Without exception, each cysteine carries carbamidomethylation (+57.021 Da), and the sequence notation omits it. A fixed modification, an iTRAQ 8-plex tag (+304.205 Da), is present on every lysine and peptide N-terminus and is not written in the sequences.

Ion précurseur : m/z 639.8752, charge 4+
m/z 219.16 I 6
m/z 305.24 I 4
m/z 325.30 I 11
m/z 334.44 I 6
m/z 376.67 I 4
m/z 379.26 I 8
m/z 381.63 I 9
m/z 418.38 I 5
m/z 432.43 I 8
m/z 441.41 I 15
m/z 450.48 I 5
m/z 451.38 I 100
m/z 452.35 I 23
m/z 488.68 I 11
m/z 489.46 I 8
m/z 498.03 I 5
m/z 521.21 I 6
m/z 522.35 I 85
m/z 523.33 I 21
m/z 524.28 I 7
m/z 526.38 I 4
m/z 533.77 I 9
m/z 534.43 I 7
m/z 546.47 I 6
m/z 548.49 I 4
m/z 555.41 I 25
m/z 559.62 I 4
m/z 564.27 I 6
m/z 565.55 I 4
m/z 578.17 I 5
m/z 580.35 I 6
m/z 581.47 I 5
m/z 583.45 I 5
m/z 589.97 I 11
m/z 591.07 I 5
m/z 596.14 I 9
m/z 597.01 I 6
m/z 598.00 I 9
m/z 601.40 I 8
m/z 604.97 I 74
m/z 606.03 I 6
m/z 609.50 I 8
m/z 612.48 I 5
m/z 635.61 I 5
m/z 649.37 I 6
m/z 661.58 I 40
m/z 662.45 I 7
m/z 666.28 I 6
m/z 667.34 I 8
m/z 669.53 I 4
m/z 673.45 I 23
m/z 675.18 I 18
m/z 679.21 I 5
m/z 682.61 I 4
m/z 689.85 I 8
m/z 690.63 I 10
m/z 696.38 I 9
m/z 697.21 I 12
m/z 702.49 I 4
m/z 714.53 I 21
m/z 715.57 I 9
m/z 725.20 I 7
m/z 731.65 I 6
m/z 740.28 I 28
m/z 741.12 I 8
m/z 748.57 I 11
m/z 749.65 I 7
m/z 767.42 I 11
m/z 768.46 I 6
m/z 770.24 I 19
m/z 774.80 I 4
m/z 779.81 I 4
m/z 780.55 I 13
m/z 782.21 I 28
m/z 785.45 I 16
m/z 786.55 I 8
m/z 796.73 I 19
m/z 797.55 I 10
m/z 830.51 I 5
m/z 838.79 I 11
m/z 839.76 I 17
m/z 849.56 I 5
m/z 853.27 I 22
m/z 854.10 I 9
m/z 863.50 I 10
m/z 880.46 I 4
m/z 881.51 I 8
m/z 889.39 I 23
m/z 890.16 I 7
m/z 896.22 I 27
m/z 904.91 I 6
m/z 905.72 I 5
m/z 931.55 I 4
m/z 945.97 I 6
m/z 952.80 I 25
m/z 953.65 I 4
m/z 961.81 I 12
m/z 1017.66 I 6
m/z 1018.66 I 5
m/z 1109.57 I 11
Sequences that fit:
1. M(ox)QSLTLDVLGTSELLLAK 99%
Modified residues: oxidation on M1; Chemical formula: C99[13C]14H198N26[15N]2O35S; Error: +0.4 ppm; Bonds covered: 13 of 17; Protein: ArfGAP with SH3 domain, ankyrin repeat and PH domain 2 (Asap2, A0A8I6GLF1); Location: 476-493; Observed mass: 2555.472 Da
Peak assignments: y1 451.38; y2 522.35; b8++ 604.97; b9++ 661.58; y12++ 782.21; b14-H2O++ 896.22; b15-H2O++ 952.80; y14++ 889.39; y2 iso1 523.33; y10++ 675.18; b4 780.55; b15++ 961.81; b7 1109.57; y4 748.57; y8++ 589.97; y13++ 838.79; b5-H2O 863.50; b10++ 689.85; b3 667.34; b5 881.51; y4 iso1 749.65; b2 580.35; b3-H2O 649.37

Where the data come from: The material is from Rattus rattus. Conditions of this sample: material: INS-1E insulinoma cells; strain: INS-1E. The protein sample was treated with trypsin for digestion. Recorded with CID fragmentation (instrument: LTQ Orbitrap Velos). Fragment masses are of low resolution, good to about 0.5 m/z.